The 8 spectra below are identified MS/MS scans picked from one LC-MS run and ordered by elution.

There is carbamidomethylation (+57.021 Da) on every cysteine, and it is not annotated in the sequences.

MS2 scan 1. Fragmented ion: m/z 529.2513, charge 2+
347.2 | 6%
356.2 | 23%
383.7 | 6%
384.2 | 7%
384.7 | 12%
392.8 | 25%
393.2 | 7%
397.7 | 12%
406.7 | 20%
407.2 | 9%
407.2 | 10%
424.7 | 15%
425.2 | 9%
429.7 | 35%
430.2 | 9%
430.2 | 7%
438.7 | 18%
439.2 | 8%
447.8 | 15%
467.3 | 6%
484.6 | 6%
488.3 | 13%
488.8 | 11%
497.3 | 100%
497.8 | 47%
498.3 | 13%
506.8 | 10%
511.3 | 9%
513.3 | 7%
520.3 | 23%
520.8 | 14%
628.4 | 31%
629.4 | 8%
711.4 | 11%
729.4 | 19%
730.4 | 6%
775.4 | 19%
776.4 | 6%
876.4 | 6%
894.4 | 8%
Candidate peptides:
1. VRKEDM[Oxidation]TY (confidence 99%)
Calculated mass: 1056.4910 Da
Error: -2.8 ppm
Bonds covered: 5 of 7
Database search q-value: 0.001
Organism: Homo sapiens
Marked peaks:
347.2 | 6% <none>
356.2 | 23% <a3>
383.7 | 6% <none>
384.2 | 7% <b3>
384.7 | 12% <none>
392.8 | 25% <none>
393.2 | 7% <none>
397.7 | 12% <none>
406.7 | 20% <none>
407.2 | 9% <none>
407.2 | 10% <none>
424.7 | 15% <none>
425.2 | 9% <none>
429.7 | 35% <none>
430.2 | 9% <y3>
430.2 | 7% <none>
438.7 | 18% <b7^2+>
439.2 | 8% <none>
447.8 | 15% <none>
467.3 | 6% <none>
484.6 | 6% <none>
488.3 | 13% <none>
488.8 | 11% <none>
497.3 | 100% <none>
497.8 | 47% <none>
498.3 | 13% <none>
506.8 | 10% <none>
511.3 | 9% <none>
513.3 | 7% <b4>
520.3 | 23% <parent-18^2+>
520.8 | 14% <none>
628.4 | 31% <b5>
629.4 | 8% <b5 iso1>
711.4 | 11% <none>
729.4 | 19% <none>
730.4 | 6% <none>
775.4 | 19% <b6>
776.4 | 6% <b6 iso1>
876.4 | 6% <b7>
894.4 | 8% <none>

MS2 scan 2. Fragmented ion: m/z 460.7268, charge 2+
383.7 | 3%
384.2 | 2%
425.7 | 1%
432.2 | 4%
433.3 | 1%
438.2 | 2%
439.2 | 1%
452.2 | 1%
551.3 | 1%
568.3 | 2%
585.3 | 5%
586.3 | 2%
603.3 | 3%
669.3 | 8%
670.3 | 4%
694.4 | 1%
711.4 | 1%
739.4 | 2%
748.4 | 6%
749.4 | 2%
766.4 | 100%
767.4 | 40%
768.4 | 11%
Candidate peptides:
1. GPPTRTEY (confidence 99%)
Calculated mass: 919.4399 Da
Error: -1.0 ppm
Bonds covered: 4 of 7
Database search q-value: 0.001
Organism: Homo sapiens
Marked peaks:
383.7 | 3% <y6^2+>
384.2 | 2% <none>
425.7 | 1% <none>
432.2 | 4% <y7^2+>
433.3 | 1% <none>
438.2 | 2% <none>
439.2 | 1% <none>
452.2 | 1% <none>
551.3 | 1% <none>
568.3 | 2% <y4>
585.3 | 5% <none>
586.3 | 2% <none>
603.3 | 3% <none>
669.3 | 8% <y5>
670.3 | 4% <y5 iso1>
694.4 | 1% <none>
711.4 | 1% <none>
739.4 | 2% <none>
748.4 | 6% <y6-18>
749.4 | 2% <none>
766.4 | 100% <y6>
767.4 | 40% <y6 iso1>
768.4 | 11% <none>

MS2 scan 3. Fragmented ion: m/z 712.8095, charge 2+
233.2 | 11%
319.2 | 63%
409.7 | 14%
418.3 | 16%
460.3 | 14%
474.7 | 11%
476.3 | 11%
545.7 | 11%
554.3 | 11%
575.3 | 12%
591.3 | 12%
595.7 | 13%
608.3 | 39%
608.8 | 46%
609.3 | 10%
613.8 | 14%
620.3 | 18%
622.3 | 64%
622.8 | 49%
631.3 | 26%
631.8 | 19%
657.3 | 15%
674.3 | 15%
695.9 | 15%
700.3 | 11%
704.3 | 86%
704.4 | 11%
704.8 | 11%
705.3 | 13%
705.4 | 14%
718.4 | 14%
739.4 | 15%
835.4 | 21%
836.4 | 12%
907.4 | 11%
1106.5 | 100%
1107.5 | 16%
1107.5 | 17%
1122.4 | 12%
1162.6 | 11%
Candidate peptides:
1. RFNSDSQAEAHY (confidence 99%)
Calculated mass: 1423.6117 Da
Error: -5.1 ppm
Bonds covered: 6 of 11
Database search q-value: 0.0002
Organism: Homo sapiens
Marked peaks:
233.2 | 11% <none>
319.2 | 63% <y2>
409.7 | 14% <none>
418.3 | 16% <b3>
460.3 | 14% <none>
474.7 | 11% <none>
476.3 | 11% <none>
545.7 | 11% <none>
554.3 | 11% <none>
575.3 | 12% <none>
591.3 | 12% <none>
595.7 | 13% <none>
608.3 | 39% <none>
608.8 | 46% <none>
609.3 | 10% <none>
613.8 | 14% <none>
620.3 | 18% <b5>
622.3 | 64% <b11^2+>
622.8 | 49% <none>
631.3 | 26% <none>
631.8 | 19% <none>
657.3 | 15% <none>
674.3 | 15% <none>
695.9 | 15% <none>
700.3 | 11% <y6-18>
704.3 | 86% <none>
704.4 | 11% <none>
704.8 | 11% <none>
705.3 | 13% <none>
705.4 | 14% <none>
718.4 | 14% <y6>
739.4 | 15% <none>
835.4 | 21% <b7>
836.4 | 12% <b7 iso1>
907.4 | 11% <none>
1106.5 | 100% <b10>
1107.5 | 16% <b10 iso1>
1107.5 | 17% <none>
1122.4 | 12% <none>
1162.6 | 11% <none>

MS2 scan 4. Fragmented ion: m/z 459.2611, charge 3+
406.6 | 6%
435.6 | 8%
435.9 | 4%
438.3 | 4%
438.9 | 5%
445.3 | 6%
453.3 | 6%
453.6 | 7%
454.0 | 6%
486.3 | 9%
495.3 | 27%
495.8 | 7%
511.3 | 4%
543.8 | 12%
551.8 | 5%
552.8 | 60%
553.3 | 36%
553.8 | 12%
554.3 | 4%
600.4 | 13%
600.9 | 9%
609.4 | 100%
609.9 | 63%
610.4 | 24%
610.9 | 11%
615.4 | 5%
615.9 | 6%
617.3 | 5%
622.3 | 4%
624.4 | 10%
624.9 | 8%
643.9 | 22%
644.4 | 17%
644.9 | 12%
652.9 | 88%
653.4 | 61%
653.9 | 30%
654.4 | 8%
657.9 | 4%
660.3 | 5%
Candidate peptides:
1. ASIDERMKKLGK (confidence 99%)
Calculated mass: 1374.7653 Da
Error: -2.8 ppm
Bonds covered: 5 of 11
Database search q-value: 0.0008
Organism: Homo sapiens
Marked peaks:
406.6 | 6% <none>
435.6 | 8% <none>
435.9 | 4% <none>
438.3 | 4% <none>
438.9 | 5% <none>
445.3 | 6% <y4>
453.3 | 6% <none>
453.6 | 7% <none>
454.0 | 6% <none>
486.3 | 9% <none>
495.3 | 27% <y8^2+>
495.8 | 7% <none>
511.3 | 4% <none>
543.8 | 12% <none>
551.8 | 5% <none>
552.8 | 60% <y9^2+>
553.3 | 36% <none>
553.8 | 12% <none>
554.3 | 4% <none>
600.4 | 13% <none>
600.9 | 9% <none>
609.4 | 100% <y10^2+>
609.9 | 63% <none>
610.4 | 24% <none>
610.9 | 11% <none>
615.4 | 5% <none>
615.9 | 6% <none>
617.3 | 5% <none>
622.3 | 4% <none>
624.4 | 10% <none>
624.9 | 8% <none>
643.9 | 22% <none>
644.4 | 17% <none>
644.9 | 12% <none>
652.9 | 88% <y11^2+>
653.4 | 61% <none>
653.9 | 30% <none>
654.4 | 8% <none>
657.9 | 4% <none>
660.3 | 5% <none>

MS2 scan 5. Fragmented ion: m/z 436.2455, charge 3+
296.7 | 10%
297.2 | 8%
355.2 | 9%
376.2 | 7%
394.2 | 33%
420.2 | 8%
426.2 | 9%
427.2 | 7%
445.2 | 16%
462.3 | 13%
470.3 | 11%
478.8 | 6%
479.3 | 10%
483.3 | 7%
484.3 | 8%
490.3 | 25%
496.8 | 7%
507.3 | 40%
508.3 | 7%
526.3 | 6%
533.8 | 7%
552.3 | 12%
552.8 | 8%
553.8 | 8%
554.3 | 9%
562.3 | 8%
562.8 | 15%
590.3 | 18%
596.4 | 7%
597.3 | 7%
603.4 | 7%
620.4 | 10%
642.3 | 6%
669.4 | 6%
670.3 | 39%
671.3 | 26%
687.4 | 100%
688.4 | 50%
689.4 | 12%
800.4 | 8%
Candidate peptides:
1. KHQILPKEQW (confidence 99%)
Calculated mass: 1305.7194 Da
Error: -3.6 ppm
Bonds covered: 5 of 9
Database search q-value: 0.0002
Organism: Homo sapiens
Marked peaks:
296.7 | 10% <none>
297.2 | 8% <none>
355.2 | 9% <none>
376.2 | 7% <b3-18>
394.2 | 33% <b3>
420.2 | 8% <none>
426.2 | 9% <none>
427.2 | 7% <none>
445.2 | 16% <y3-17>
462.3 | 13% <y3>
470.3 | 11% <none>
478.8 | 6% <b8-18^2+>
479.3 | 10% <none>
483.3 | 7% <none>
484.3 | 8% <none>
490.3 | 25% <b4-17>
496.8 | 7% <none>
507.3 | 40% <b4>
508.3 | 7% <b4 iso1>
526.3 | 6% <none>
533.8 | 7% <none>
552.3 | 12% <none>
552.8 | 8% <none>
553.8 | 8% <none>
554.3 | 9% <none>
562.3 | 8% <none>
562.8 | 15% <none>
590.3 | 18% <y4>
596.4 | 7% <none>
597.3 | 7% <none>
603.4 | 7% <b5-17>
620.4 | 10% <b5>
642.3 | 6% <none>
669.4 | 6% <y5-18>
670.3 | 39% <y5-17>
671.3 | 26% <none>
687.4 | 100% <y5>
688.4 | 50% <y5 iso1>
689.4 | 12% <none>
800.4 | 8% <y6>

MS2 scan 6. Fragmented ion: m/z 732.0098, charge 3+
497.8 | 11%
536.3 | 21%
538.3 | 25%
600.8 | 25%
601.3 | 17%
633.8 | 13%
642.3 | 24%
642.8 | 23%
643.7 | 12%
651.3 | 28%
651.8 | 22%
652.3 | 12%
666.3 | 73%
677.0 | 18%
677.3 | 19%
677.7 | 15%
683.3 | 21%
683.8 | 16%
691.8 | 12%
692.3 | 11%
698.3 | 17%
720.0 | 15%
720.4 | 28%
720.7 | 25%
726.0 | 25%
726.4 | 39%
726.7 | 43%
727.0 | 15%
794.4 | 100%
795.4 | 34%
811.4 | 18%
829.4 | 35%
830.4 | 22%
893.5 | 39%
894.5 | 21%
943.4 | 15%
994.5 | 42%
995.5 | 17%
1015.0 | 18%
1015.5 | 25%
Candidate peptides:
1. EEEKEAINQETVQQRDTF (confidence 99%)
Calculated mass: 2193.0186 Da
Error: -5.0 ppm
Bonds covered: 9 of 17
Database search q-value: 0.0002
Organism: Homo sapiens
Marked peaks:
497.8 | 11% <y8^2+>
536.3 | 21% <b9^2+>
538.3 | 25% <y4>
600.8 | 25% <b10^2+>
601.3 | 17% <none>
633.8 | 13% <none>
642.3 | 24% <b11-18^2+>
642.8 | 23% <none>
643.7 | 12% <none>
651.3 | 28% <b11^2+>
651.8 | 22% <none>
652.3 | 12% <none>
666.3 | 73% <y5>
677.0 | 18% <none>
677.3 | 19% <none>
677.7 | 15% <none>
683.3 | 21% <y11^2+>
683.8 | 16% <none>
691.8 | 12% <b12-18^2+>
692.3 | 11% <none>
698.3 | 17% <b6-18>
720.0 | 15% <none>
720.4 | 28% <none>
720.7 | 25% <none>
726.0 | 25% <none>
726.4 | 39% <parent-18^3+>
726.7 | 43% <none>
727.0 | 15% <none>
794.4 | 100% <y6>
795.4 | 34% <y6 iso1>
811.4 | 18% <b7-18>
829.4 | 35% <b7>
830.4 | 22% <b7 iso1>
893.5 | 39% <y7>
894.5 | 21% <y7 iso1>
943.4 | 15% <b8>
994.5 | 42% <y8>
995.5 | 17% <y8 iso1>
1015.0 | 18% <none>
1015.5 | 25% <b17^2+>

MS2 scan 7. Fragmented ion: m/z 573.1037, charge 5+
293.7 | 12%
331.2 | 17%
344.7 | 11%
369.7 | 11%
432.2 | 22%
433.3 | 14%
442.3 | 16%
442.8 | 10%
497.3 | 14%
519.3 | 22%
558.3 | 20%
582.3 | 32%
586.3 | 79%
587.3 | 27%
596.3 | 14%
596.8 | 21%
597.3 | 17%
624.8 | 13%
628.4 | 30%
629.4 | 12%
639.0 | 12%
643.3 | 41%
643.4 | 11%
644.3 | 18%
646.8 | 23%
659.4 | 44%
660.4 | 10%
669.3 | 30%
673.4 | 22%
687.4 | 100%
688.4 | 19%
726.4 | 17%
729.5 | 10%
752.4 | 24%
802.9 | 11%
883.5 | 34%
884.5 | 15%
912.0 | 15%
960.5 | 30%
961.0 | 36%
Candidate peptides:
1. SSRTPGTPGTPSYPRTPHTPGTPKSAIL (confidence 90%)
Calculated mass: 2860.4832 Da
Error: -0.4 ppm
Bonds covered: 9 of 27
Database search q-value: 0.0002
Organism: Homo sapiens
Marked peaks:
293.7 | 12% <b6^2+>
331.2 | 17% <b3>
344.7 | 11% <none>
369.7 | 11% <none>
432.2 | 22% <b4>
433.3 | 14% <none>
442.3 | 16% <y9^2+>
442.8 | 10% <none>
497.3 | 14% <none>
519.3 | 22% <none>
558.3 | 20% <a6>
582.3 | 32% <none>
586.3 | 79% <b6>
587.3 | 27% <b6 iso1>
596.3 | 14% <none>
596.8 | 21% <none>
597.3 | 17% <none>
624.8 | 13% <none>
628.4 | 30% <y6>
629.4 | 12% <y6 iso1>
639.0 | 12% <none>
643.3 | 41% <none>
643.4 | 11% <none>
644.3 | 18% <none>
646.8 | 23% <none>
659.4 | 44% <a7>
660.4 | 10% <none>
669.3 | 30% <b7-18>
673.4 | 22% <none>
687.4 | 100% <b7>
688.4 | 19% <b7 iso1>
726.4 | 17% <none>
729.5 | 10% <y7>
752.4 | 24% <none>
802.9 | 11% <none>
883.5 | 34% <y9>
884.5 | 15% <y9 iso1>
912.0 | 15% <y17^2+>
960.5 | 30% <none>
961.0 | 36% <y18^2+>

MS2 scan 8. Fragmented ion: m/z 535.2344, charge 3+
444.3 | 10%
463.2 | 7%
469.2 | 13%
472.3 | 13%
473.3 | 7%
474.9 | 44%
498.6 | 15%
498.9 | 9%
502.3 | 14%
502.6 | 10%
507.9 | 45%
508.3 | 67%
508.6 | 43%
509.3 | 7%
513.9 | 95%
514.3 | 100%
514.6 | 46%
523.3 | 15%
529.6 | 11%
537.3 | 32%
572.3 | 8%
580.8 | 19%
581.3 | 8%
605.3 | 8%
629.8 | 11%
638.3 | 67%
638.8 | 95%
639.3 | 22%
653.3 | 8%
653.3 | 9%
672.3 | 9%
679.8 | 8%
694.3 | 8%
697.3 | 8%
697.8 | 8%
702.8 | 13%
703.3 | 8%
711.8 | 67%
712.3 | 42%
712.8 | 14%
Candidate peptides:
1. KGKSEVEEWSDM[Oxidation]Y (confidence 85%)
Calculated mass: 1602.6872 Da
Error: -3.6 ppm
Bonds covered: 4 of 12
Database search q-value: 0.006
Organism: Homo sapiens
Marked peaks:
444.3 | 10% <y3 or b8^2+>
463.2 | 7% <none>
469.2 | 13% <none>
472.3 | 13% <none>
473.3 | 7% <none>
474.9 | 44% <none>
498.6 | 15% <none>
498.9 | 9% <none>
502.3 | 14% <none>
502.6 | 10% <none>
507.9 | 45% <none>
508.3 | 67% <none>
508.6 | 43% <none>
509.3 | 7% <none>
513.9 | 95% <none>
514.3 | 100% <none>
514.6 | 46% <none>
523.3 | 15% <none>
529.6 | 11% <parent-18^3+>
537.3 | 32% <b9^2+>
572.3 | 8% <none>
580.8 | 19% <b10^2+>
581.3 | 8% <none>
605.3 | 8% <none>
629.8 | 11% <none>
638.3 | 67% <b11^2+>
638.8 | 95% <none>
639.3 | 22% <none>
653.3 | 8% <none>
653.3 | 9% <none>
672.3 | 9% <none>
679.8 | 8% <none>
694.3 | 8% <none>
697.3 | 8% <none>
697.8 | 8% <none>
702.8 | 13% <none>
703.3 | 8% <none>
711.8 | 67% <b12^2+>
712.3 | 42% <none>
712.8 | 14% <none>

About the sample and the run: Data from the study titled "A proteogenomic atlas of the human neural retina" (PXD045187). The biological source of the sample is Homo sapiens. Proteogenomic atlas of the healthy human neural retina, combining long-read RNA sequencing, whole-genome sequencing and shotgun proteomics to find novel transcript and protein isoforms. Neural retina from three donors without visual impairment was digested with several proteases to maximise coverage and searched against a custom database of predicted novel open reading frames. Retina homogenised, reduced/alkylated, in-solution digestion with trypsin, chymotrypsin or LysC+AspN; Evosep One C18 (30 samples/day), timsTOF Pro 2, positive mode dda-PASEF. Experimental condition: material: neural retina; clinical group: healthy (no visual impairment). The protease used was chymotrypsin. Data acquired on timsTOF Pro 2. Fragment m/z values are accurate only to about 0.5.